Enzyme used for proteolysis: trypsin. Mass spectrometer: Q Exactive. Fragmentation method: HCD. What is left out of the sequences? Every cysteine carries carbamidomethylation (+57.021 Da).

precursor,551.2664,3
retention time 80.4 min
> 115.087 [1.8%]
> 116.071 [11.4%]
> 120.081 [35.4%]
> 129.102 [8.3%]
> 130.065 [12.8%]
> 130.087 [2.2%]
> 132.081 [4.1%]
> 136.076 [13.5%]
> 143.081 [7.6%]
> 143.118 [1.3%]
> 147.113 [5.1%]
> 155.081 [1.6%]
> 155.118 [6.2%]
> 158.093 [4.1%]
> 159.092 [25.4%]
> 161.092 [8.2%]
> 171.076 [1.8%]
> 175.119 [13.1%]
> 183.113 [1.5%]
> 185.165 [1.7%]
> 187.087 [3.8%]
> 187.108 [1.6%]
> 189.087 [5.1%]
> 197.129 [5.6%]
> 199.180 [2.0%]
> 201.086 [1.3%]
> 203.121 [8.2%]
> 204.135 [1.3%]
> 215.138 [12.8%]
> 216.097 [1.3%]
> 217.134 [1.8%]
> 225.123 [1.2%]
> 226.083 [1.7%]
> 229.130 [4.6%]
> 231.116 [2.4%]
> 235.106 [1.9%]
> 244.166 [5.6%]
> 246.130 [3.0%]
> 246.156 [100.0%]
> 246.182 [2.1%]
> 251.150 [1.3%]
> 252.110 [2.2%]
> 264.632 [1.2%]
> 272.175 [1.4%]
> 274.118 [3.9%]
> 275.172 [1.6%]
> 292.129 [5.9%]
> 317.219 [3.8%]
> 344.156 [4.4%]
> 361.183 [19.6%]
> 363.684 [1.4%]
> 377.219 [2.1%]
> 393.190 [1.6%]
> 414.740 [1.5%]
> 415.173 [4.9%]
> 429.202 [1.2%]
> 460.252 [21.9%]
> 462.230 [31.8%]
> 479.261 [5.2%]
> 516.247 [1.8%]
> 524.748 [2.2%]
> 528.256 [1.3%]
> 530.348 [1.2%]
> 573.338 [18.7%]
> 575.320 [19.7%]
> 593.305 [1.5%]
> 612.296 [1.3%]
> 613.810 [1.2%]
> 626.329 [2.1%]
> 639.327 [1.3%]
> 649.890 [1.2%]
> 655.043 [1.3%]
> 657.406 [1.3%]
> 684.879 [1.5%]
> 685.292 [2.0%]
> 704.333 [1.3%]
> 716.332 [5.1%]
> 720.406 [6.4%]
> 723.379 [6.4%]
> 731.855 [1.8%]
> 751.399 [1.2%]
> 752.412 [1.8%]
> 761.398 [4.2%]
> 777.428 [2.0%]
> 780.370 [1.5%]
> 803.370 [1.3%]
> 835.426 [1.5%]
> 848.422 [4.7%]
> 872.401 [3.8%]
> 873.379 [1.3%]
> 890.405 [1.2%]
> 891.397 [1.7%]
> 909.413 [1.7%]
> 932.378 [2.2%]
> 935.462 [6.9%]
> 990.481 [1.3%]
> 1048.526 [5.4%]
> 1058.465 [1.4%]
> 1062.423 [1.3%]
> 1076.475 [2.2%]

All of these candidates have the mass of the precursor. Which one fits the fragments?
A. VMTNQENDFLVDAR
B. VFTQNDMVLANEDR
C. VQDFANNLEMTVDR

Answer: A

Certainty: 90%
Assignments:
Imm-F: 120.081
y1-NH3+: 158.093
y1+: 175.119
a2+: 203.121
int(TN): 216.097
y2-NH3+: 229.130
b2+: 231.116
y2+: 246.156
y3-NH3+: 344.156
y3+: 361.183
y4+: 460.252
y5+: 573.338
b6-H2O+: 685.292
y6+: 720.406
y7+: 835.426
b8+: 932.378
b9-NH3+: 1062.423